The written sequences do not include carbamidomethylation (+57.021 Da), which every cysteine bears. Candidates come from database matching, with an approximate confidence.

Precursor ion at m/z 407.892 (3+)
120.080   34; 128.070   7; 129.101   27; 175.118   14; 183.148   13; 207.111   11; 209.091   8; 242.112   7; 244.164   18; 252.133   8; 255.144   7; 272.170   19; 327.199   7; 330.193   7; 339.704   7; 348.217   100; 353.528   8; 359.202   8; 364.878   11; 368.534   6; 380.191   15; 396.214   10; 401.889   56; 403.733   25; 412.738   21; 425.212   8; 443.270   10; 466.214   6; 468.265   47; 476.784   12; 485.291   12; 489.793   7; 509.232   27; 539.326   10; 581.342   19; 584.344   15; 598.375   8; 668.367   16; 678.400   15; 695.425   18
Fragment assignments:
128.070	a1
175.118	y1
242.112	a2
255.144	y2-NH3
272.170	y2
339.704	y6-NH3++
348.217	y6++
380.191	b3-H2O
401.889	precursor-H2O+++
403.733	y7-H2O++
412.738	y7++
468.265	y4-NH3
476.784	y8++
485.291	y4
509.232	b4-H2O
581.342	y5-NH3
598.375	y5
678.400	y6-NH3
695.425	y6
Leading candidate: (+26.02)-ENKEPIGRPR [0.85]
Calculated monoisotopic mass: 1220.6626 Da | Intensity explained: 64% | Bond coverage: 7 of 9 | Measured neutral mass: 1220.654 Da | Stretches of unproven order: E1-N2, G7-R8

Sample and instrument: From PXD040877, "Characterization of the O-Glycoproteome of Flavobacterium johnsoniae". Sample source (organism): Flavobacterium johnsoniae UW101. Sample details: strain: UW101; material: soluble fraction; extract: SDS-PAGE gel bands, trypsin digest. The protease here was trypsin. The data come from Orbitrap Fusion Lumos.